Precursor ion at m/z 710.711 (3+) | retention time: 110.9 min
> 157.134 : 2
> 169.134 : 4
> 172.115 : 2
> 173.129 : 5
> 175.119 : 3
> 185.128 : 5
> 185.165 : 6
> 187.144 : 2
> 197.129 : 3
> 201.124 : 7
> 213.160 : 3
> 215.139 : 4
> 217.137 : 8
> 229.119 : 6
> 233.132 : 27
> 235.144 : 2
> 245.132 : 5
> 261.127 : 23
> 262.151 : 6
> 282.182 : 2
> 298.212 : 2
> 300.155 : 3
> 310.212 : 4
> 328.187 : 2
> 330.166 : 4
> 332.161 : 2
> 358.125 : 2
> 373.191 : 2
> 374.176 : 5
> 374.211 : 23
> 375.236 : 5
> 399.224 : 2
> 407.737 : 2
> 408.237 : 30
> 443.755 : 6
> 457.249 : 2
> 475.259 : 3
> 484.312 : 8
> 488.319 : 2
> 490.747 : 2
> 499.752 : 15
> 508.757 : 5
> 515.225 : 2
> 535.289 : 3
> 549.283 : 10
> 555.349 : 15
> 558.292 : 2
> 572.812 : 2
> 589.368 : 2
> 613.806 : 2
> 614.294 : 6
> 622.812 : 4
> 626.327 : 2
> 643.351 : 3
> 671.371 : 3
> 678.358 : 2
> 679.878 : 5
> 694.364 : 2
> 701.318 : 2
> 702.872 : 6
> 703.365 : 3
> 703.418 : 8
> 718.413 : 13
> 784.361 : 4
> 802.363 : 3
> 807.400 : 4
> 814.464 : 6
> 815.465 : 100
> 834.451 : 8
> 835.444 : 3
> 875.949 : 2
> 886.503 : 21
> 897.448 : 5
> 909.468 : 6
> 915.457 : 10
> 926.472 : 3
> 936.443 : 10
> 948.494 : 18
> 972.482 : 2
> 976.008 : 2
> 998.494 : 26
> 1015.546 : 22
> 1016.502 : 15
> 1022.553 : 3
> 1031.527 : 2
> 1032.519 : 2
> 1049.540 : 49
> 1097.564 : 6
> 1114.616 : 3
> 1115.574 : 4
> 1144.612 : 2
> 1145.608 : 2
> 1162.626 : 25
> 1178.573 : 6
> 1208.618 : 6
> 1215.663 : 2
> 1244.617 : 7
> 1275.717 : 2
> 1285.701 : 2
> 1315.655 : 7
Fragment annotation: {"y_1+": 185.128, "y_2+": 298.212, "y_4+": 484.312, "y_5+": 555.349, "y_6+": 718.413, "y_7+": 815.465, "y_7++": 408.237, "y_8+": 886.503, "y_8++": 443.755, "y_9+": 1015.546, "y_10+": 1114.616, "y_11+": 1215.663, "b_4+": 515.225, "b_5+": 614.294, "b_8+": 915.457, "b_9+": 1016.502, "b_9++": 508.757, "b_10+": 1115.574, "b_10++": 558.292, "b_11+": 1244.617, "b_11++": 622.812, "b_12+": 1315.655, "b_7-H2O+": 784.361, "b_8-H2O+": 897.448, "b_9-H2O+": 998.494, "b_9-H2O++": 499.752, "b_10-H2O+": 1097.564, "b_10-H2O++": 549.283, "b_11-H2O++": 613.806, "a_2+": 235.144, "internal TV-CO": 173.129, "internal VL-CO": 185.165, "internal TL-CO": 187.144, "internal TL-H2O": 197.129, "internal TV": 201.124, "internal VL": 213.160, "internal TL": 215.139, "internal VE": 229.119, "internal VEA": 300.155, "internal TVE": 330.166, "internal APY": 332.161}
Leading candidate: YVDHVSTLTVEAPYASVLR[+10.0083] [99%]
Mods: a heavy SILAC label on R19 | Intensity explained: 54% | Precursor neutral mass: 2129.111 Da

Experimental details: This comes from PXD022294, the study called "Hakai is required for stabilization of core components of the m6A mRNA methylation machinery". This sample is of Drosophila melanogaster origin. Sample conditions: strain: S2R+; material: cells; silac mix: Hakai knockdown (heavy) vs lacZ control knockdown (light), forward. Enzymatic digestion was performed using trypsin. Precursors were fragmented using HCD; instrument: Q Exactive Plus.